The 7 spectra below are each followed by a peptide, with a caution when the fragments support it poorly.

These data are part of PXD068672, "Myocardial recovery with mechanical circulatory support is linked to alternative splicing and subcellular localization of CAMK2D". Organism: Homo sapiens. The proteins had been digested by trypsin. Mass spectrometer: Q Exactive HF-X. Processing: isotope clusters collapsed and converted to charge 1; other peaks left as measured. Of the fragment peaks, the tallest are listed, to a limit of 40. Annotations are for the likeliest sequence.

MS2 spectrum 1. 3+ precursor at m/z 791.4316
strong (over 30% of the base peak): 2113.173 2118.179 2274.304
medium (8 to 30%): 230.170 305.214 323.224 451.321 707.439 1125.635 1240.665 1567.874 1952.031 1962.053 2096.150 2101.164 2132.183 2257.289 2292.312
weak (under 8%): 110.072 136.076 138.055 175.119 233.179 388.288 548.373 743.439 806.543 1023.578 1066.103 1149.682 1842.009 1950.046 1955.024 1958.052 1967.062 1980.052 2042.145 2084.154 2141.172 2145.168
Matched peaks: 305.214 tag ion; 451.321 y1; 707.439 y3; 806.543 b2-H3PO4; 1125.635 y6; 1149.682 b5-H3PO4; 1240.665 y7; 1567.874 b8-H3PO4
Peptide candidates: {"[TMTpro]-K[TMTpro]S[Phospho]VEDRFDQQK[TMTpro]": "fairly confident, 90%"}
Elemental formula: C82[13C]21H170N21[15N]6O33P
Organism: Homo sapiens

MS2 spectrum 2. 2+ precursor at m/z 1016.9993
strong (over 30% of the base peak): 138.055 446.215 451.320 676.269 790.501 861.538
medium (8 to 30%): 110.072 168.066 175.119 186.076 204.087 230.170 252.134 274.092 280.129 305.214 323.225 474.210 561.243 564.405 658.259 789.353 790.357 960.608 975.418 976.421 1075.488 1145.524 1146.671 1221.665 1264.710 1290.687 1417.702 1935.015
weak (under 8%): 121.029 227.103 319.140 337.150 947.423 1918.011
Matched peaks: 110.072 immonium H; 227.103 int PE; 280.129 b3-H3PO4; 305.214 tag ion; 337.150 b4-H3PO4; 451.320 y1; 474.210 b5-H3PO4; 561.243 b6-H3PO4; 564.405 y2; 676.269 b7-H3PO4; 789.353 b8-H3PO4; 790.501 y4; 861.538 y5; 960.608 y6; 975.418 b10-H3PO4; 1145.524 b12-H3PO4; 1146.671 y8
Peptide candidates: {"[Acetyl]-AS[Phospho]PGHSDLGEVAPEIK[TMTpro]": "confident, 98%"}
Elemental formula: C79[13C]7H139N20[15N]2O32P
Organism: Homo sapiens

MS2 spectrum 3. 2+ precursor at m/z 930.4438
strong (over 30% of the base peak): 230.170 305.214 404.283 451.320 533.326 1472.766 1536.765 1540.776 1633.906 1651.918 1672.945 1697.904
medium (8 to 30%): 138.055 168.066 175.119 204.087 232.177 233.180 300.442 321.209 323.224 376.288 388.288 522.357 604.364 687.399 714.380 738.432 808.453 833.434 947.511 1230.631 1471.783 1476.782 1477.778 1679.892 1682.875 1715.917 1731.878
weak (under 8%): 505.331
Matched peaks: 305.214 tag ion; 376.288 a1; 404.283 b1; 451.320 y1; 505.331 a2; 522.357 y2; 533.326 b2; 604.364 b3; 687.399 b4-CH4SO; 738.432 y4
Peptide candidates: {"[TMTpro]-VEAM[Oxidation]GM[Oxidation]S[Phospho]SEAK[TMTpro]": "confident, 98%"}
Elemental formula: C61[13C]14H129N14[15N]4O29PS2
Organism: Homo sapiens

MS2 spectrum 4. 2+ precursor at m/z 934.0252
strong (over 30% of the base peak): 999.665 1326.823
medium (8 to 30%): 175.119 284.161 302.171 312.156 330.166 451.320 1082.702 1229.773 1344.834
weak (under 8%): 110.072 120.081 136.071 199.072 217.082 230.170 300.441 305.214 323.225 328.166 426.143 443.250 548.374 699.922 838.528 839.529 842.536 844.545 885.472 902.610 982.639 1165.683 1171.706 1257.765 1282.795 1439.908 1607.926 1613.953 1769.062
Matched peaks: 120.081 immonium F; 175.119 y1; 199.072 b2-H2O; 217.082 b2; 302.171 a3; 305.214 tag ion; 312.156 b3-H2O; 330.166 b3; 426.143 int PFT[Phospho]; 443.250 b4; 902.610 y5; 982.639 y6-NH3; 999.665 y6; 1082.702 y7-H3PO4; 1229.773 y8-H3PO4; 1326.823 y9-H3PO4; 1439.908 y10-H3PO4
Peptide candidates: {"[Acetyl]-SSILPFT[Phospho]PPVVK[TMTpro]R": "confident, 99%"}
Elemental formula: C78[13C]7H141N18[15N]2O24P
Organism: Homo sapiens

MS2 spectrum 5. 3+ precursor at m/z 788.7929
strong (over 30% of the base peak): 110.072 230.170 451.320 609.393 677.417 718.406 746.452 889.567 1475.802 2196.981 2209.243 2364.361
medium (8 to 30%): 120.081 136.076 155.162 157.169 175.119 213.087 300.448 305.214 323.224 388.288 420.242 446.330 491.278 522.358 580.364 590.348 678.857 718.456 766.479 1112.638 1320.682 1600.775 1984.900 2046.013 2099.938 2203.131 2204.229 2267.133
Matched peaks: 120.081 immonium F; 136.076 immonium Y; 305.214 tag ion; 451.320 y1; 889.567 y5; 1475.802 b7; 2364.361 prec
Peptide candidates: {"[TMTpro]-YSPEFK[TMTpro]DPLIDK[TMTpro]": "tentative, 60%"}

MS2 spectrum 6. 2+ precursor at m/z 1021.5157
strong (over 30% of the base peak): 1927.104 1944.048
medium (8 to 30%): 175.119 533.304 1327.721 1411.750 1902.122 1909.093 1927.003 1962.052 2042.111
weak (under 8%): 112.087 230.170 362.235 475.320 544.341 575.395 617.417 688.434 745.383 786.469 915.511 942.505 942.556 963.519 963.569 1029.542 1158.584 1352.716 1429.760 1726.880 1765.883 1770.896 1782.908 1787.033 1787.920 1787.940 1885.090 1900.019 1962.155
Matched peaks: 112.087 immonium R-NH3; 175.119 y1; 362.235 b1; 475.320 b2; 533.304 y5; 544.341 b3-H3PO4; 745.383 y7; 786.469 b5-H3PO4; 915.511 b6-H3PO4; 1029.542 y10; 1158.584 y11; 1411.750 b11-H3PO4
Peptide candidates: {"[TMTpro]-GIS[Phospho]LEEGARPDVSATR": "confident, 99%"}
Elemental formula: C76[13C]7H142N23[15N]2O32P
Organism: Homo sapiens

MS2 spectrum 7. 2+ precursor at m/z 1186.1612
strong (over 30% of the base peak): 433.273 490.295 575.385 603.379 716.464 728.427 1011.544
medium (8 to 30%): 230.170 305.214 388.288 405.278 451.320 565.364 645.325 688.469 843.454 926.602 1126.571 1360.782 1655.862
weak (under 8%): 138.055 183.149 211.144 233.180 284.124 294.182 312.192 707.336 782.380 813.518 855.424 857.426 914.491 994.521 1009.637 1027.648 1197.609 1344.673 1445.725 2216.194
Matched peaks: 183.149 int LP-CO; 211.144 int LP; 284.124 int ADP; 294.182 int PLT-H2O; 305.214 tag ion; 312.192 int PLT; 405.278 a1; 433.273 b1; 451.320 y1; 490.295 b2; 565.364 y2; 575.385 a3; 603.379 b3; 645.325 int PLTFAD; 688.469 a4; 716.464 b4; 728.427 y3; 813.518 b5; 843.454 y4; 914.491 y5; 926.602 b6; 994.521 y6-NH3; 1009.637 b7-H2O; 1011.544 y6; 1027.648 b7; 1126.571 y7; 1197.609 y8; 1344.673 y9; 1360.782 b10; 1445.725 y10; 1655.862 y12
Peptide candidates: {"[TMTpro]-QGLLPLTFADPADYNK[TMTpro]": "confident, 99%"}
Elemental formula: C97[13C]14H173N21[15N]4O31
Organism: Homo sapiens